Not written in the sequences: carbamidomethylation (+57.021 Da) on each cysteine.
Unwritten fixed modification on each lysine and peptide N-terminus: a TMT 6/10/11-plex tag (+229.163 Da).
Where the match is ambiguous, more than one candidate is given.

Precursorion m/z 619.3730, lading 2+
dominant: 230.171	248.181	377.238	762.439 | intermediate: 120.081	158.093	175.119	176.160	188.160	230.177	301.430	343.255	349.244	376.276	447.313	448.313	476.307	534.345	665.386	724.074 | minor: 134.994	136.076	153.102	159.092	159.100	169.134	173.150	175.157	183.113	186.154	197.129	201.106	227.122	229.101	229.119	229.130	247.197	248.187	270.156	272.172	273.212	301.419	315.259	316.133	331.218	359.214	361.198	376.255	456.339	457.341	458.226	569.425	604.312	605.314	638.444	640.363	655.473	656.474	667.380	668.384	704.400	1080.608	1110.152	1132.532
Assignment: FVPMSAK (99%)
Chemical formula: C52[13C]8H98N10[15N]2O13S; Error: +0.7 ppm; Explained intensity: 64%; Cleavages seen: 6 of 6; From protein: Serine protease inhibitor A3N (Serpina3n, Q91WP6); Location: 378-384; Species: Mus musculus; Measured neutral mass: 1236.731 Da
Fragment matches: intact tag at 230.171, b1 at 377.238, y5 at 762.439, a1 at 349.244, b2 at 476.307, y1 at 376.276, y3 at 534.345, a2 at 448.313, y2 at 447.313, imm(F) at 120.081, y4 at 665.386, PMS internal at 316.133, PM-CO internal at 201.106, b4 at 704.400, PM internal at 229.101, VP internal at 197.129, VP-CO internal at 169.134

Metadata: Material from Mus musculus was analysed. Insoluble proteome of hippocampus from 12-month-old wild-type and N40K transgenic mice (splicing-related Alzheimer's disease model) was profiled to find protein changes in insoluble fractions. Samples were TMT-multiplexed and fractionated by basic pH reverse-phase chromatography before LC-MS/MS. The enzyme used for digestion was trypsin. The instrument was Q Exactive HF, and the fragmentation method was HCD.